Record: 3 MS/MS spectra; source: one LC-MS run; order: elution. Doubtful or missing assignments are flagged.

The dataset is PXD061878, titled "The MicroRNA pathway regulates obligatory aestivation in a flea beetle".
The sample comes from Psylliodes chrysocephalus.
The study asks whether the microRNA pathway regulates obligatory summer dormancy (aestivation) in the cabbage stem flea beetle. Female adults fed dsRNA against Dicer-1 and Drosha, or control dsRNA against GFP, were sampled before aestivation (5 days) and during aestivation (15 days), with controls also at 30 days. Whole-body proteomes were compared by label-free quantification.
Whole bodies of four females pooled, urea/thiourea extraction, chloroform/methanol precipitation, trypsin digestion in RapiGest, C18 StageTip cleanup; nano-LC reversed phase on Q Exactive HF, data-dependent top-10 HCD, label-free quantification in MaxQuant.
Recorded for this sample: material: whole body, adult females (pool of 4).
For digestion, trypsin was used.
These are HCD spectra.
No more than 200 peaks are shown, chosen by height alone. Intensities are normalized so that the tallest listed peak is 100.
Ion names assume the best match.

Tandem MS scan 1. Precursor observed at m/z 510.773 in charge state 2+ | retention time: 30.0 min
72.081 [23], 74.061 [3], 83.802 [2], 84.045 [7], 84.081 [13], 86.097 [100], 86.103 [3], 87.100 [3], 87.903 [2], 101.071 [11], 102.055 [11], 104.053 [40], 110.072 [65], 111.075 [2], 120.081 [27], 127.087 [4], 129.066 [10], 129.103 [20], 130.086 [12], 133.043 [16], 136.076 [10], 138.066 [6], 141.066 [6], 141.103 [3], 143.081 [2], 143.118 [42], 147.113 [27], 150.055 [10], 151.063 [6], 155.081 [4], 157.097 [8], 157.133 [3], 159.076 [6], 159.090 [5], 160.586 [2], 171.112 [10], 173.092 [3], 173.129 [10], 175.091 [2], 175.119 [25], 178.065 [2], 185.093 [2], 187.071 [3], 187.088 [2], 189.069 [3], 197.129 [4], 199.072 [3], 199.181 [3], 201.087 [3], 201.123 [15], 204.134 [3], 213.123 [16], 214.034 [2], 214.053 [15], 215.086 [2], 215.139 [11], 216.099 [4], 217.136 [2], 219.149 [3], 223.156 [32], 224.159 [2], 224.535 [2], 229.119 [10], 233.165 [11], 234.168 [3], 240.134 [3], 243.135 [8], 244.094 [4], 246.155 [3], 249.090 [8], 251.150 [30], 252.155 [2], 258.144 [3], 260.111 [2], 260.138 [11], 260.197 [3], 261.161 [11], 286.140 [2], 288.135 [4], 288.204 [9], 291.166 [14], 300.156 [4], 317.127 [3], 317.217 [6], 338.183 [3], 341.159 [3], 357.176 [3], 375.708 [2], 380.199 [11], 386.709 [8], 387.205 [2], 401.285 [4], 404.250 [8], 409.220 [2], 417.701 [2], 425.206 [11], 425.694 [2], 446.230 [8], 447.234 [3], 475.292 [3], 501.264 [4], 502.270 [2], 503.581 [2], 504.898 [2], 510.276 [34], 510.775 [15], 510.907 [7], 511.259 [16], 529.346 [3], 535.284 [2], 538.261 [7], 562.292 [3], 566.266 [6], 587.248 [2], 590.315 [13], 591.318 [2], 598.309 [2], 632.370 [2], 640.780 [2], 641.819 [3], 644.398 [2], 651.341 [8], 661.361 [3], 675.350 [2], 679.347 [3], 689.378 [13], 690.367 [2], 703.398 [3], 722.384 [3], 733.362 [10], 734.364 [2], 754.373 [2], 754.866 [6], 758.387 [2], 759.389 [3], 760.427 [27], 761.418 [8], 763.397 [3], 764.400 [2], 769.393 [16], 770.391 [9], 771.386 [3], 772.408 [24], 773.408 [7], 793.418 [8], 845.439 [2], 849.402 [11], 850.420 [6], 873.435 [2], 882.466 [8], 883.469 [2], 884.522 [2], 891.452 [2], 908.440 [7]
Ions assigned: 147.113 y1 | 260.197 y2 | 317.217 y3 | 404.250 y4 | 535.284 y5 | 769.393 y7 | 882.466 y8 | 251.150 b2 | 338.183 b3 | 873.435 b8 | 129.103 y1-H2O | 130.086 y1-NH3 | 223.156 a2 | 845.439 a8 | 501.264 prec-H2O²⁺ | 240.134 int(SGL-H2O) | 258.144 int(SGL) | 84.081 Imm-K-NH3 | 86.097 Imm-L/I | 104.053 Imm-M | 110.072 Imm-H | 120.081 Imm-F | 87.100 Imm-L/I M+1 | 111.075 Imm-H M+1 | 224.159 a2 M+1 | 252.155 b2 M+1 | 770.391 y7 M+1 | 883.469 y8 M+1
Leading candidate: HLSFMSGLK via the M+1 peak, 90%
Calculated monoisotopic mass: 1018.5270 Da; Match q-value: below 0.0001; Residues whose order the peaks leave open: none

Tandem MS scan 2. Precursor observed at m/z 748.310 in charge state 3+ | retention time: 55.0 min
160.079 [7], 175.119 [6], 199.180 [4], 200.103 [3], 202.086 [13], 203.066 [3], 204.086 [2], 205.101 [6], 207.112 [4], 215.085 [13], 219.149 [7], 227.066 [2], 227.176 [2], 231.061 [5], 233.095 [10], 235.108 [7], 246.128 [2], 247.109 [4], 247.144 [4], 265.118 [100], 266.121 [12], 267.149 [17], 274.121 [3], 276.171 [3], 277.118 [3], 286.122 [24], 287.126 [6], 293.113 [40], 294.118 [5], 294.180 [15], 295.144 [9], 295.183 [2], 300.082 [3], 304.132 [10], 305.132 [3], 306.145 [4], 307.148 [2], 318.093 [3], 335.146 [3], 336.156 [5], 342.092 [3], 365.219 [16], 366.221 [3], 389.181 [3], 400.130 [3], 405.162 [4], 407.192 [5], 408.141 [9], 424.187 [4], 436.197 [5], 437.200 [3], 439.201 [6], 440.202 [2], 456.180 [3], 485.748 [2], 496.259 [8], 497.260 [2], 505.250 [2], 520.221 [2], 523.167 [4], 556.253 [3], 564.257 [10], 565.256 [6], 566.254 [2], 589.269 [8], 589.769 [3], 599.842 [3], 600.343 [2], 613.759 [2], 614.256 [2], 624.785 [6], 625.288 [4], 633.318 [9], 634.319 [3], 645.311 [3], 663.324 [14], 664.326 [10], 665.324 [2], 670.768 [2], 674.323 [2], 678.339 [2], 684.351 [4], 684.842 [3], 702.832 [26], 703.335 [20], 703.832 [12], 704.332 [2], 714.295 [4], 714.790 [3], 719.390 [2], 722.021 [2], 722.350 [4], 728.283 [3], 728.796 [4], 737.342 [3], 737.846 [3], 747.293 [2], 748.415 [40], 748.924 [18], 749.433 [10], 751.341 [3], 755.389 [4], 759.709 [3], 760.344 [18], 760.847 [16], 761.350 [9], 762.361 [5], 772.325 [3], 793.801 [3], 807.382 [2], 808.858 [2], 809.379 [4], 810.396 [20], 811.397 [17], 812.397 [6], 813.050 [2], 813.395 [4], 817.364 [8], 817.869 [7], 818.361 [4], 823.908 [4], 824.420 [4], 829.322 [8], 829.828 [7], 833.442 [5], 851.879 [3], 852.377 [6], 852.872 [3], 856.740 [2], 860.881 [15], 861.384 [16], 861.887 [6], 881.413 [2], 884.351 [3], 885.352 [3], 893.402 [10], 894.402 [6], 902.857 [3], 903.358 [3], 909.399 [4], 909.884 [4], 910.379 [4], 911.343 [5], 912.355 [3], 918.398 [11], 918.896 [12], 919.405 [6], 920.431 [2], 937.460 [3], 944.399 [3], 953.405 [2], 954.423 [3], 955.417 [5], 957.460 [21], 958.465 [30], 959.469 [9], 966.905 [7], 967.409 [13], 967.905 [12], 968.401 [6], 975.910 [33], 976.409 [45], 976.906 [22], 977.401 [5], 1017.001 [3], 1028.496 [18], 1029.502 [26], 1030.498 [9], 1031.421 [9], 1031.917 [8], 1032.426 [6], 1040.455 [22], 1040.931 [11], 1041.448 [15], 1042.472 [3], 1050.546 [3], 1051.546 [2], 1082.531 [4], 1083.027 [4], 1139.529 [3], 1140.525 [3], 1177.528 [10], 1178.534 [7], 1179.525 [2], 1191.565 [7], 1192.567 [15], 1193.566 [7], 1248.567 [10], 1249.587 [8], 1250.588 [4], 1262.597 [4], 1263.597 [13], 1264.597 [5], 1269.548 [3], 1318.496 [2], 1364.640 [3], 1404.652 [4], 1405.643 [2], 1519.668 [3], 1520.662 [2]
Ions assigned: 294.180 y2 | 365.219 y3 | 496.259 y4 | 633.318 y5 | 893.402 y7 | 1177.528 y9 | 589.269 y9²⁺ | 1248.567 y10 | 624.785 y10²⁺ | 674.323 y11²⁺ | 1404.652 y12 | 702.832 y12²⁺ | 1519.668 y13 | 760.344 y13²⁺ | 817.364 y14²⁺ | 860.881 y15²⁺ | 918.398 y16²⁺ | 975.910 y17²⁺ | 293.113 b2 | 408.141 b3 | 523.167 b4 | 276.171 y2-H2O | 751.341 y13-H2O²⁺ | 808.858 y14-NH3²⁺ | 851.879 y15-H2O²⁺ | 852.377 y15-NH3²⁺ | 909.399 y16-H2O²⁺ | 909.884 y16-NH3²⁺ | 966.905 y17-H2O²⁺ | 1031.421 y18-H2O²⁺ | 265.118 a2 | 203.066 int(DS) | 231.061 int(DD) | 300.082 int(DDS-H2O) | 318.093 int(DDS) | 266.121 a2 M+1 | 294.118 b2 M+1 | 295.183 y2 M+1 | 366.221 y3 M+1 | 497.260 y4 M+1 | 589.769 y9²⁺ M+1 | 625.288 y10²⁺ M+1 | 634.319 y5 M+1 | 703.335 y12²⁺ M+1 | 703.832 y12²⁺ M+2 | 704.332 y12²⁺ M+3 | 760.847 y13²⁺ M+1 | 761.350 y13²⁺ M+2 | 817.869 y14²⁺ M+1 | 852.872 y15-NH3²⁺ M+1 | 861.384 y15²⁺ M+1 | 861.887 y15²⁺ M+2 | 894.402 y7 M+1 | 910.379 y16-NH3²⁺ M+1 | 918.896 y16²⁺ M+1 | 919.405 y16²⁺ M+2 | 967.409 y17-H2O²⁺ M+1 | 967.905 y17-H2O²⁺ M+2 | 968.401 y17-H2O²⁺ M+3 | 976.409 y17²⁺ M+1 | 976.906 y17²⁺ M+2 | 977.401 y17²⁺ M+3 | 1031.917 y18-H2O²⁺ M+1 | 1032.426 y18-H2O²⁺ M+2 | 1178.534 y9 M+1 | 1405.643 y12 M+1 | 1520.662 y13 M+1
Leading candidate: YEDDSNN[Deamidated]GVAHFMEHMAFK, 98%
Calculated monoisotopic mass: 2241.9096 Da; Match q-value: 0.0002; Residues whose order the peaks leave open: Y1-E2, H11-F12, M13-E14, F18-K19

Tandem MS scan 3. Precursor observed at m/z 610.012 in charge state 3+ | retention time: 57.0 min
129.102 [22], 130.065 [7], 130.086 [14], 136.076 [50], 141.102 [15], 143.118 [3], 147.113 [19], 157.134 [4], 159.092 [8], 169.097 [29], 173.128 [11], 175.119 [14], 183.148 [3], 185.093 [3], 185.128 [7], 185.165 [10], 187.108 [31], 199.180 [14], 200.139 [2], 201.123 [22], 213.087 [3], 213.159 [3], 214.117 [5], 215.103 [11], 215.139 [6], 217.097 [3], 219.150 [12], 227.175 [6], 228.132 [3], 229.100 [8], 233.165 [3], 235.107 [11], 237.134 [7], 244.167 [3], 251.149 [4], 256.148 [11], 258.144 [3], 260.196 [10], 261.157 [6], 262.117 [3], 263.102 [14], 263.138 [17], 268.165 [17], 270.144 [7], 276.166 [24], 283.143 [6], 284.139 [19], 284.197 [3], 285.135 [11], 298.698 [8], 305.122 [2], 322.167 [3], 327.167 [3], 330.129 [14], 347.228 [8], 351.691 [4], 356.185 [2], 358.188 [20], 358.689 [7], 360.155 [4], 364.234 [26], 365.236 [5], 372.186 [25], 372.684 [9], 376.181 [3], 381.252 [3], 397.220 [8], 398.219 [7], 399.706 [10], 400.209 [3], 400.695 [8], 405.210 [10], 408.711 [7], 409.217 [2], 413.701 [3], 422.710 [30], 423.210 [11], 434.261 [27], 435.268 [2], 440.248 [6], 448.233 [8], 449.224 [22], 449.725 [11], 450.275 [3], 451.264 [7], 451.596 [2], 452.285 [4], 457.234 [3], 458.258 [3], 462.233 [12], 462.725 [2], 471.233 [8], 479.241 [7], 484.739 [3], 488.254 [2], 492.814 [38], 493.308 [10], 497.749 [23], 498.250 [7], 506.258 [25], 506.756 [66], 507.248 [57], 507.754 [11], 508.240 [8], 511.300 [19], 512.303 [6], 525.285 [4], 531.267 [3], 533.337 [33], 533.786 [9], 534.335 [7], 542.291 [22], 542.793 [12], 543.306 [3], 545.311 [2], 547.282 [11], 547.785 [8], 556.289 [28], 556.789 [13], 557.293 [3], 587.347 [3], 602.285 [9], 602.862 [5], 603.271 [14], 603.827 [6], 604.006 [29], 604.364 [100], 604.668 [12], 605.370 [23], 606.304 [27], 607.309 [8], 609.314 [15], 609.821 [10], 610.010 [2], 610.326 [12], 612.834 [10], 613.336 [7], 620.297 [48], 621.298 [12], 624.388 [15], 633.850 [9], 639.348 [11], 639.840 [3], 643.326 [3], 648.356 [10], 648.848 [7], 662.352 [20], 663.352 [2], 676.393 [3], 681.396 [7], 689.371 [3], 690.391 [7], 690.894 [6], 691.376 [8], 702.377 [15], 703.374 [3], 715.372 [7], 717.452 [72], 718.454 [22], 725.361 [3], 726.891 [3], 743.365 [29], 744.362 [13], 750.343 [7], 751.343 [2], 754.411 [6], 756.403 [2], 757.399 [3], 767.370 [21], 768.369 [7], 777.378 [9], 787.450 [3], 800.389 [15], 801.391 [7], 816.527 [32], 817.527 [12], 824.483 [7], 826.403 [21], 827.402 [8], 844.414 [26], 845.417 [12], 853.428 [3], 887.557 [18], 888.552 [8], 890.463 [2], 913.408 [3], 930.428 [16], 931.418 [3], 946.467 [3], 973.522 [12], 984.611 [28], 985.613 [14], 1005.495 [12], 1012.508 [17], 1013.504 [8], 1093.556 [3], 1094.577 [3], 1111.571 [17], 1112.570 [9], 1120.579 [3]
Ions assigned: 147.113 y1 | 260.196 y2 | 347.228 y3 | 434.261 y4 | 533.337 y5 | 604.364 y6 | 717.452 y7 | 816.527 y8 | 887.557 y9 | 984.611 y10 | 492.814 y10²⁺ | 606.304 b5 | 743.365 b6 | 372.186 b6²⁺ | 844.414 b7 | 422.710 b7²⁺ | 471.233 b8²⁺ | 1012.508 b9 | 506.756 b9²⁺ | 1111.571 b10 | 556.289 b10²⁺ | 612.834 b11²⁺ | 648.356 b12²⁺ | 129.102 y1-H2O | 130.086 y1-NH3 | 587.347 y6-NH3 | 602.862 y12-H2O²⁺ | 725.361 b6-H2O | 826.403 b7-H2O | 413.701 b7-H2O²⁺ | 462.233 b8-H2O²⁺ | 497.749 b9-H2O²⁺ | 1093.556 b10-H2O | 547.282 b10-H2O²⁺ | 603.827 b11-H2O²⁺ | 639.348 b12-H2O²⁺ | 229.100 a2 | 715.372 a6 | 604.006 prec-H2O³⁺ | 610.010 prec³⁺ | 141.102 int(PA-CO) | 157.134 int(IA-CO) | 169.097 int(PA) | 173.128 int(SL-CO) | 185.128 int(IA) | 185.165 int(VI-CO) | 187.108 int(VS) | 199.180 int(II-CO) | 201.123 int(SL) | 213.159 int(VI) | 227.175 int(II) | 237.134 int(HV) | 251.149 int(IH) | 258.144 int(AVS) | 268.165 int(PAV) | 270.144 int(TPA) | 284.197 int(AVI) | 364.234 int(IIH) | 381.252 int(PAVI) | 452.285 int(PAVIA) | 365.236 int(IIH) M+1 | 372.684 b6²⁺ M+1 | 423.210 b7²⁺ M+1 | 435.268 y4 M+1 | 498.250 b9-H2O²⁺ M+1 | 547.785 b10-H2O²⁺ M+1 | 556.789 b10²⁺ M+1 | 557.293 b10²⁺ M+2 | 605.370 y6 M+1 | 607.309 b5 M+1 | 613.336 b11²⁺ M+1 | 718.454 y7 M+1 | 744.362 b6 M+1 | 817.527 y8 M+1 | 827.402 b7-H2O M+1 | 845.417 b7 M+1 | 985.613 y10 M+1 | 1013.504 b9 M+1 | 1112.570 b10 M+1
Leading candidate: C[Pyro-carbamidomethyl]IIHVHTPAVIAVSSLK, 70%